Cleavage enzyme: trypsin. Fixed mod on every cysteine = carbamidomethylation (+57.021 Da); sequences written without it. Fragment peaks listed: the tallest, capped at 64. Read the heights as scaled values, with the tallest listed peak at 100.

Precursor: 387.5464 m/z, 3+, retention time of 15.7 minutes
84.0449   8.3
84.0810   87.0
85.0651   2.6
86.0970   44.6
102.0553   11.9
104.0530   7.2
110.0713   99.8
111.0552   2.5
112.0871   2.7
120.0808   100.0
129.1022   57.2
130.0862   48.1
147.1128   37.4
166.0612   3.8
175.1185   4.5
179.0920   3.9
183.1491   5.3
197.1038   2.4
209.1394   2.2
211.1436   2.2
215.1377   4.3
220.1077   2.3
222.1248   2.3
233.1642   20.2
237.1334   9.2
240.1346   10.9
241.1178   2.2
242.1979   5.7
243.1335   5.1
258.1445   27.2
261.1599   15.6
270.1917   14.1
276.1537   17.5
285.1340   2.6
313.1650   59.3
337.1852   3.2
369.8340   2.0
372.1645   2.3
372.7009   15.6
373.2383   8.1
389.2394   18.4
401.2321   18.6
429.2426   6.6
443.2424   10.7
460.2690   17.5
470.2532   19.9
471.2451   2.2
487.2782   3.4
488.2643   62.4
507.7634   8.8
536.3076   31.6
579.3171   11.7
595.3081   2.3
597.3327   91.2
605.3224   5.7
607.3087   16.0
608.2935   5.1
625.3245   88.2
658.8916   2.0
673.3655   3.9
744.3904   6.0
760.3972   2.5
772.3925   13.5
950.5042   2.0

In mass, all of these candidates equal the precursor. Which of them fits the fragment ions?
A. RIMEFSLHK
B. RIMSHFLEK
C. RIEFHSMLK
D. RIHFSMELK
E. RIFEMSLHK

Best fit: B
Compare the matched b and y ions: 5 for A, 15 for B, 3 for C, 6 for D and 3 for E.

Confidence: secure, 99%
Fragment ions:
147.1128: y1+
276.1537: y2+
389.2394: y3+
536.3076: y4+
673.3655: y5+
337.1852: y5++
760.3972: y6+
270.1917: b2+
401.2321: b3+
488.2643: b4+
625.3245: b5+
313.1650: b5++
772.3925: b6+
443.2424: b7++
507.7634: b8++
129.1022: y1-H2O+
130.0862: y1-NH3+
258.1445: y2-H2O+
470.2532: b4-H2O+
607.3087: b5-H2O+
608.2935: b5-NH3+
242.1979: a2+
373.2383: a3+
460.2690: a4+
215.1377: int. LE-CO
233.1642: int. FL-CO
243.1335: int. LE
261.1599: int. FL
285.1340: int. HF
372.1645: int. SHF
84.0449: imm(E-H2O)
84.0810: imm(K-NH3)
86.0970: imm(L/I)
102.0553: imm(E)
104.0530: imm(M)
110.0713: imm(H)
112.0871: imm(R-NH3)
120.0808: imm(F)